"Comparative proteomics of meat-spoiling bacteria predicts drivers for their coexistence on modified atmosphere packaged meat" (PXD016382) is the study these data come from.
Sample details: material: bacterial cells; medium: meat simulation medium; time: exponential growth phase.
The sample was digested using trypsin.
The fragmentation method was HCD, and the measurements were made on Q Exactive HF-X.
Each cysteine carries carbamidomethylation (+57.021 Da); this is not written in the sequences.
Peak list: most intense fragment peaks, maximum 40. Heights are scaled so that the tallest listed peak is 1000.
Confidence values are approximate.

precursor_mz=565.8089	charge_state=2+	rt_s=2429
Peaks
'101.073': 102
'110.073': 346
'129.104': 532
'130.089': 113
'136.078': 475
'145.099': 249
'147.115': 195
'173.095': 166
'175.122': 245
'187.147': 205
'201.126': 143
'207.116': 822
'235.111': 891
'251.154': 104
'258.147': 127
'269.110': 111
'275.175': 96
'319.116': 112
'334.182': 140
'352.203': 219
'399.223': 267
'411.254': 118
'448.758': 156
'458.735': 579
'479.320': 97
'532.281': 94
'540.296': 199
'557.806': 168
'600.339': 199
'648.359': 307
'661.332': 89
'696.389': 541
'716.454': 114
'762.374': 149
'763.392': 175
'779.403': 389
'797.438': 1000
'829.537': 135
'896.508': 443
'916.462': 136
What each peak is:
H immonium: 110.07
Y immonium: 136.08
y_1: 175.12
VT internal: 201.13
a_2: 207.12
b_2: 235.11
VTG internal: 258.15
b_3: 334.18
y_7²⁺: 399.22
y_3: 411.25
y_8²⁺: 448.76
y_4: 540.30
y_6: 696.39
y_7: 797.44
y_8: 896.51
Hits:
1. AYVTGVEHVR: firm
Modified residues: none
Mass error: +13.5 ppm
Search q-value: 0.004
Specificity: one end was not made by the enzyme